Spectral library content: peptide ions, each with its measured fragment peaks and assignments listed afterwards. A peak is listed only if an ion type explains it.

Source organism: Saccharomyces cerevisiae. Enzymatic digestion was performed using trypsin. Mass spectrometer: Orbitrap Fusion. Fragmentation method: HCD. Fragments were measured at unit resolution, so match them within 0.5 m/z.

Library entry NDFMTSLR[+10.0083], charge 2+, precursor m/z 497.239
120.13,0.47 = F immonium
185.06,0.93 = y1
202.02,0.31 = a2
213.05,0.23 = b2-17
230.01,0.47 = b2
377.09,0.33 = b3
378.06,0.11 = b3 isotope
385.27,0.20 = y3
486.22,0.90 = y4
487.28,0.18 = y4 isotope
617.32,1.00 = y5
618.32,0.25 = y5 isotope
764.38,0.77 = y6
765.41,0.31 = y6 isotope
879.41,0.13 = y7
Certainty: 0.99

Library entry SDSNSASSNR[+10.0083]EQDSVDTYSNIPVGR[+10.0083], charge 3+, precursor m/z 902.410
135.98,0.14 = Y immonium
203.04,0.17 = b2
272.11,0.89 = b3-18
438.22,1.00 = y4
439.17,0.20 = y4 isotope
491.07,0.16 = b5
509.16,0.14 = b10(2+) or y9(2+)
665.34,0.15 = y6
752.39,0.58 = y7
753.51,0.17 = y7 isotope
897.40,0.12 = y8-18
915.46,0.23 = y8
985.63,0.17 = y17(2+)
1016.52,0.28 = y9
1017.54,0.18 = y9 isotope
1029.08,0.26 = y18(2+)
1072.42,0.32 = y19(2+)
1108.30,0.31 = y20(2+)
1131.55,0.36 = y10
1132.53,0.18 = y10 isotope
1151.91,0.17 = y21(2+)
Certainty: 0.99